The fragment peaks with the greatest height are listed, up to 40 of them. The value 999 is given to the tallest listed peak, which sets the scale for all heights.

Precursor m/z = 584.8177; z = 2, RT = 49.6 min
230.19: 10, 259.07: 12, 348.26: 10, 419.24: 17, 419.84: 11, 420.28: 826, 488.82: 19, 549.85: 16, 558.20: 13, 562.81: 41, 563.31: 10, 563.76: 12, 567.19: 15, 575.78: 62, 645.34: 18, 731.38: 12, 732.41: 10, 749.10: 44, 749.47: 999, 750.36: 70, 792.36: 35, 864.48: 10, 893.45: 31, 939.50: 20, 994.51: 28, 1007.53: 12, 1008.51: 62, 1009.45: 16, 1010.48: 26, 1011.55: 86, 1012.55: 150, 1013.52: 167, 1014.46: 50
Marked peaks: [(749.47, "y7"), (420.28, "b1"), (645.34, "b4"), (792.36, "b5"), (893.45, "b6"), (994.51, "b7"), (575.78, "precursor-H2O++"), (750.36, "y7 M+1")]
Best hit: [+304.2071]-DPAGFTTR
Estimated confidence: 98%
Modified residues: a TMTpro tag on the N-terminus
Calculated mass: 1167.6209 Da
Error: -0.0 ppm
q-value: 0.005
Residues whose order the peaks leave open: P2-G4

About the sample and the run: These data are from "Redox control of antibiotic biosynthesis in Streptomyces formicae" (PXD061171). The biological source of the sample is Streptomyces formicae. Sample details: material: whole-cell biomass; medium: SFM agar; time: 5 days growth. The digesting enzyme was trypsin. Precursors were fragmented using CID; instrument: Orbitrap Eclipse. Fragments were measured at unit resolution, so match them within 0.5 m/z.